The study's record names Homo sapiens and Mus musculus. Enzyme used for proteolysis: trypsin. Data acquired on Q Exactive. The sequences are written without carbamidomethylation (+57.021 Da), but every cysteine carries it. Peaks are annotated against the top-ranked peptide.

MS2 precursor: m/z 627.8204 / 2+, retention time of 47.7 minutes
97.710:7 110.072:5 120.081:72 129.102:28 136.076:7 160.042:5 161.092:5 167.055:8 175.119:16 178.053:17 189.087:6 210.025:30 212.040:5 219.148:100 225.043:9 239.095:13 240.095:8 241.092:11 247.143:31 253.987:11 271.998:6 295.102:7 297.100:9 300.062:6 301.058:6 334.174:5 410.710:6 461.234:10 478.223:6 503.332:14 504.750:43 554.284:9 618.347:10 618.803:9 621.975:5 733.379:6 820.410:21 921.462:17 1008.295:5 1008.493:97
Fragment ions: {"175.119": "y1", "503.332": "y4", "733.379": "y6", "820.410": "y7", "410.710": "y7(2+)", "921.462": "y8", "461.234": "y8(2+)", "1008.493": "y9", "504.750": "y9(2+)", "554.284": "y10(2+)", "247.143": "b2", "334.174": "b3", "219.148": "a2", "161.092": "internal-ST-28", "189.087": "internal-ST", "120.081": "Imm-F"}
Likeliest peptide: FVSTSDDKSLR [99%]
Theoretical neutral mass: 1253.6252 Da
Intensity explained: 66%
Backbone bonds with an ion: 7 of 10
Measured neutral mass: 1253.626 Da
Order not fixed by the main ion series: K8-L10